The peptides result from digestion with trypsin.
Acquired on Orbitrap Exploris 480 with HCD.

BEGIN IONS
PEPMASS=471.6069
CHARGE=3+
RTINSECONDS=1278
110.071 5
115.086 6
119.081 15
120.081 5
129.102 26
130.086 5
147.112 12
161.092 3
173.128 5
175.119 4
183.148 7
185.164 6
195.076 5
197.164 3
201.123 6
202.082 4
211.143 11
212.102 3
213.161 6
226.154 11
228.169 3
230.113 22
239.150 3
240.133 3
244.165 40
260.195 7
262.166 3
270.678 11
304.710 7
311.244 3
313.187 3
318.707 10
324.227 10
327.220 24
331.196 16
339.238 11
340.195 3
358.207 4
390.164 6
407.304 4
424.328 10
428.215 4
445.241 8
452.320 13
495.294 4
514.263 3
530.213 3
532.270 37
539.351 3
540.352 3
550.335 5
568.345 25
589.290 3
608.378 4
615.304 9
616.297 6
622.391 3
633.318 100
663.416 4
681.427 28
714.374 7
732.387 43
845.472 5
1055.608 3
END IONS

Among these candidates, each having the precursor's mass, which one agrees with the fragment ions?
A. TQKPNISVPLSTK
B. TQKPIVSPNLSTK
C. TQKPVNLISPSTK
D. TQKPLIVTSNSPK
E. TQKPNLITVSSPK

D; TQKPLIVTSNSPK. In terms of matched b and y ions, the counts are 4 for A, 6 for B, 4 for C, 13 for D and 6 for E.

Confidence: 99%
Peak labels: y1-H2O (129.102); y1-NH3 (130.086); y1 (147.112); internal-VT-CO (173.128); internal-PL-CO (183.148); internal-IV-CO (185.164); internal-VT (201.123); internal-SN (202.082); internal-PL (211.143); b2-H2O (212.102); internal-IV (213.161); y2-H2O (226.154); b2 (230.113); y2 (244.165); y3-H2O (313.187); internal-PLI (324.227); y3 (331.196); internal-KPL (339.238); b3-H2O (340.195); b3 (358.207); internal-TSNS (390.164); y4-NH3 (428.215); y4 (445.241); internal-KPLI (452.320); y5-H2O (514.263); y5 (532.270); a5 (540.352); b5-H2O (550.335); b5 (568.345); y6-H2O (615.304); y6-NH3 (616.297); y6 (633.318); b6-H2O (663.416); b6 (681.427); y7-H2O (714.374); y7 (732.387); y8 (845.472); y10 (1055.608)